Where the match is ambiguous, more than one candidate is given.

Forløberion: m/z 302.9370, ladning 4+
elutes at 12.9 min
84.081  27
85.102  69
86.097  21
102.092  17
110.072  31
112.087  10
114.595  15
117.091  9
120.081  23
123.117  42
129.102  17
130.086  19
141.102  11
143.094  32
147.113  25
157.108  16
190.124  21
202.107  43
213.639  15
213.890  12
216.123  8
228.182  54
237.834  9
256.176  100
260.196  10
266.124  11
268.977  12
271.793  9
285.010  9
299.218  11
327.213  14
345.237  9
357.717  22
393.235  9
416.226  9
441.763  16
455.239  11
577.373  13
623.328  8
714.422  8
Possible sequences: {"RVAPAHGLFLK": "99%"}
Elemental formula: C57H93N17O12
Error: -0.1 ppm
Intensity explained: 56%
Bond coverage: 7 of 10
Protein match: tRNA pseudouridine synthase-like 1 (PUSL1, Q8N0Z8)
Protein's organism: Homo sapiens
Neutral mass: 1207.719 Da
Residues the ladder does not order: R1-V2, G7-F9
Fragment ions:
- 256.176: b2
- 228.182: a2
- 110.072: imm H
- 84.081: imm K-17
- 147.113: y1
- 120.081: b2-17^2
- 357.717: y6^2
- 86.097: imm L/I
- 130.086: y1-17
- 129.102: y1-18
- 441.763: y8^2
- 327.213: b3
- 577.373: y5
- 455.239: int HGLF
- 299.218: a3
- 266.124: int AHG
- 260.196: y2
- 112.087: imm R-17
- 393.235: y7^2
- 714.422: y6
- 623.328: int PAHGLF

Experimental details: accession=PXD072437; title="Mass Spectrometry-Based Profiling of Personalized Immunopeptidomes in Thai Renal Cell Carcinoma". This one is from Homo sapiens. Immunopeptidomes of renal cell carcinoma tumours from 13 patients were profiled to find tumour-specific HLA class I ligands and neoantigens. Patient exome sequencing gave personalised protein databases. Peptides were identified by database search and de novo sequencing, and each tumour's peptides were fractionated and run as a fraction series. The sample: material: kidney tumour tissue; clinical group: renal cell carcinoma; extract: HLA class I immunopeptides (W6/32 immunoprecipitation); fraction: 3. These peptides were analyzed without prior protease digestion. These spectra were measured on Q Exactive HF.